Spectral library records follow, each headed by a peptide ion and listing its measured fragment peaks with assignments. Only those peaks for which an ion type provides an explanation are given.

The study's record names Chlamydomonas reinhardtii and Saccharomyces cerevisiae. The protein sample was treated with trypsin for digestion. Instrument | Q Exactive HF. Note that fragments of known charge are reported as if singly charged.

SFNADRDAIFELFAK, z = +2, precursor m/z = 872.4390
  120.0811 51.8 Imm-F
  129.1025 25.2 y(1)-H2O
  130.0865 14.9 y(1)-NH3
  147.1130 27.9 y(1)
  200.1396 7.9 y(2)-H2O
  201.1239 4.4 y(2)-NH3
  207.1132 10.0 a(2)
  218.1504 35.2 y(2)
  233.1659 4.9 internal IF-CO
  235.1089 5.2 b(2)
  261.1595 5.2 internal IF
  277.1184 14.0 internal FE
  365.2188 29.2 y(3)
  390.2026 5.9 internal IFE
  478.3031 14.6 y(4)
  754.4146 5.1 y(6)
  806.3447 8.4 b(7)
  877.3777 12.4 b(8)
  962.4662 6.9 a(9)
  990.4641 43.2 b(9)
  1109.5399 9.9 a(10)
  1119.5159 5.2 b(10)-H2O
  1137.5342 26.1 b(10)
  1209.6658 8.7 y(10)
  1238.5789 11.2 a(11)
  1248.5649 4.3 b(11)-H2O
  1266.5764 100.0 b(11)
  1351.6707 11.5 a(12)
  1379.6592 43.8 b(12)
  1498.7363 12.4 a(13)
  1526.7281 21.6 b(13)
  1569.7694 11.5 a(14)
  1597.7697 13.7 b(14)
Probability: 99%

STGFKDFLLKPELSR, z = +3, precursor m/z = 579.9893
  120.0811 16.4 Imm-F
  161.0921 4.4 a(2)
  175.1191 8.3 y(1)
  201.1241 3.9 internal LS
  375.2363 7.5 y(3)
  376.1872 4.1 internal DFL
  504.2797 9.2 y(4)
  601.3307 100.0 y(5)
  729.4278 16.6 y(6)
  783.3644 6.4 b(7)
  842.5170 6.0 y(7)
  896.4523 8.8 b(8)
  1009.5318 5.5 b(9)
  1345.7844 4.0 y(11)
  1549.8636 9.1 y(13)
Probability: 99%

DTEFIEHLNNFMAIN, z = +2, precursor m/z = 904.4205
  133.0609 51.0 y(1)
  228.1346 37.0 y(2)-H2O
  246.1451 34.1 y(2)
  872.3818 17.7 b(7)
  985.4651 34.0 b(8)
  1099.5167 23.8 b(9)
  1213.5479 100.0 b(10)
  1360.6171 96.7 b(11)
  1491.6591 18.7 b(12)
  1562.6848 39.5 b(13)
Probability: 99%

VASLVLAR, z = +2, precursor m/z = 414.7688
  72.0814 100.0 Imm-V
  86.0970 55.7 Imm-L/I
  143.1180 71.9 a(2)
  153.1025 6.4 b(2)-H2O
  157.1337 31.2 internal LA-CO
  158.0925 17.3 y(1)-NH3
  171.1129 56.1 b(2)
  173.1285 19.9 internal SL-CO
  175.1190 27.2 y(1)
  185.1288 16.9 internal LA
  201.1242 12.1 internal SL
  229.1292 6.2 y(2)-NH3
  240.1346 9.9 b(3)-H2O
  246.1570 8.6 y(2)
  258.1452 11.0 b(3)
  300.1914 7.0 internal SLV
  342.2104 6.0 y(3)-NH3
  359.2399 29.3 y(3)
  458.3085 42.8 y(4)
  571.3926 11.9 y(5)
  658.4241 64.2 y(6)
  729.4590 16.9 y(7)
Probability: 99%